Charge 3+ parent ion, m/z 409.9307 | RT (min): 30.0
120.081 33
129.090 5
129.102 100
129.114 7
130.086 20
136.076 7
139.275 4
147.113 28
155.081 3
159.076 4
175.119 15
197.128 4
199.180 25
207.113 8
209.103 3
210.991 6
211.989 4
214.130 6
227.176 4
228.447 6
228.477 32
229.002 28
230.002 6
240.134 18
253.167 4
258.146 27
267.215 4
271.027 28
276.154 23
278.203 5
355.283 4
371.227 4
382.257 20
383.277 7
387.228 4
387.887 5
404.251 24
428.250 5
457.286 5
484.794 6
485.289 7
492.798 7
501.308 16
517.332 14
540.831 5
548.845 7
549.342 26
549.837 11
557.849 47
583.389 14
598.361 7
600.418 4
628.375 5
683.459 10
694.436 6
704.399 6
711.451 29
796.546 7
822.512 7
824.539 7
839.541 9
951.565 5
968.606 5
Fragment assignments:
| m/z | ion |
|---|---|
| 147.113 | y1 +K |
| 276.154 | y2 +E |
| 404.251 | y3 +K |
| 517.332 | y4 +I |
| 501.308 | y8++ |
| 557.849 | y9++ +I |
| 227.176 | b2 +LI |
| 383.277 | b3 +R |
| 583.389 | b5 +LS |
| 711.451 | b6 +Q |
| 824.539 | b7 +I |
| 129.102 | y1-H2O |
| 130.086 | y1-NH3 |
| 258.146 | y2-H2O |
| 387.228 | y3-NH3 |
| 492.798 | y8-NH3++ |
| 548.845 | y9-H2O++ |
| 549.342 | y9-NH3++ |
| 199.180 | a2 |
| 355.283 | a3 |
| 683.459 | a6 |
| 371.227 | internal-IKE |
| 129.114 | immonium R |
Interpretation: LIRLSQIKEK (0.99)
Formula: C55H102N16O15
Explained intensity: 56%
Bond coverage: 8 of 9
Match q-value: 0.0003
Source protein: Protein MCM10 homolog (MCM10, Q7L590)
Measured neutral mass: 1226.770 Da
Residues whose order the peaks leave open: L4-S5

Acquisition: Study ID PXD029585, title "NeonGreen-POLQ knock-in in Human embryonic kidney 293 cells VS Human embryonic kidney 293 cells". In terms of species, the sample is from Homo sapiens. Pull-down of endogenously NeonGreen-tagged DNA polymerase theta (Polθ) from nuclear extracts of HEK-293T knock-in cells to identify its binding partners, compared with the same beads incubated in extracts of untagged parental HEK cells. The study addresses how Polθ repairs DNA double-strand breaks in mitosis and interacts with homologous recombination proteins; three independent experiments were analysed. Sample details: strain: HEK-293T; material: nuclear extract; extract: mNeonGreen-Trap immunoprecipitation. Proteins were proteolysed with trypsin. The fragmentation method was HCD, and the measurements were made on Orbitrap Exploris 480.